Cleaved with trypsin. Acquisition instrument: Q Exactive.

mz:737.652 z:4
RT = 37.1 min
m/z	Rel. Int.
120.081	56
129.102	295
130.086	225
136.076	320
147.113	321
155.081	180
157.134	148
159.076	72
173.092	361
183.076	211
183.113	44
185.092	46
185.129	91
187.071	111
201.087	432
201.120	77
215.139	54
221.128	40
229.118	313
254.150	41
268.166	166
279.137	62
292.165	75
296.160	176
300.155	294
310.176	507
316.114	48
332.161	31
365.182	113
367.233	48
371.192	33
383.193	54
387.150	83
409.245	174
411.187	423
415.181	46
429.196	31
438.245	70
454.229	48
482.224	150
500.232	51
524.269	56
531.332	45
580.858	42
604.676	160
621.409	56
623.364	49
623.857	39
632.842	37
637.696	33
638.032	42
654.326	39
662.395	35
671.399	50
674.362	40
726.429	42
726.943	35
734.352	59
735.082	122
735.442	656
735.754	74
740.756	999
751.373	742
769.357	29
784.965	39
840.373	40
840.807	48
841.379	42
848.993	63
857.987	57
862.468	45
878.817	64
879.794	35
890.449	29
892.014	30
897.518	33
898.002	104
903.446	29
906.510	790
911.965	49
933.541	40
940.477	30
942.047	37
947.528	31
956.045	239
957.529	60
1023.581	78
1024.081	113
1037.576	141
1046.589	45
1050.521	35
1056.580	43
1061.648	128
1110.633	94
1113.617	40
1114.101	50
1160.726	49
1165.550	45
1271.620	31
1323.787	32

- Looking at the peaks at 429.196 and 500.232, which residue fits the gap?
  Taking the difference yields 71.036, in agreement with alanine (A), residue mass 71.037.

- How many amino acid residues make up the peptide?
  Peptide length = 26 residues.

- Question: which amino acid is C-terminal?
  Lysine, K.

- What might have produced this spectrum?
  EAIDAIDPPSRPTDKPLRLPLQDVYK
Confidence: 0.99

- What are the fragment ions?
  740.756 is y19 3+; 735.442 is y12 2+; 310.176 is y2; 201.087 is b2; 411.187 is b4-H2O; 173.092 is a2; 147.113 is y1; 136.076 is immonium Y; 229.118 is internal-ID; 129.102 is y1-H2O; 300.155 is internal-AID; 130.086 is y1-NH3; 183.076 is b2-H2O; 296.160 is b3-H2O; 409.245 is y3; 482.224 is b5-H2O; 157.134 is internal-AI-CO; 187.071 is internal-DA; 1110.633 is y19 2+; 185.129 is internal-AI; 292.165 is y2-H2O; 159.076 is internal-DA-CO; 438.245 is internal-PPSR; 878.817 is y23 3+; 957.529 is y8-H2O; 524.269 is y4; 500.232 is b5; 671.399 is y11 2+; 454.229 is internal-PLQD; 415.181 is internal-DAID; 185.092 is internal-PS; 862.468 is y7; 726.429 is y12-H2O 2+; 662.395 is y11-H2O 2+; 726.943 is y12-NH3 2+; 371.192 is internal-AIDA; 1323.787 is y11-H2O; 429.196 is b4; 892.014 is y15 2+

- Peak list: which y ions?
  y1, y2, y3, y4, y7, y11, y12, y15, y19 and y23.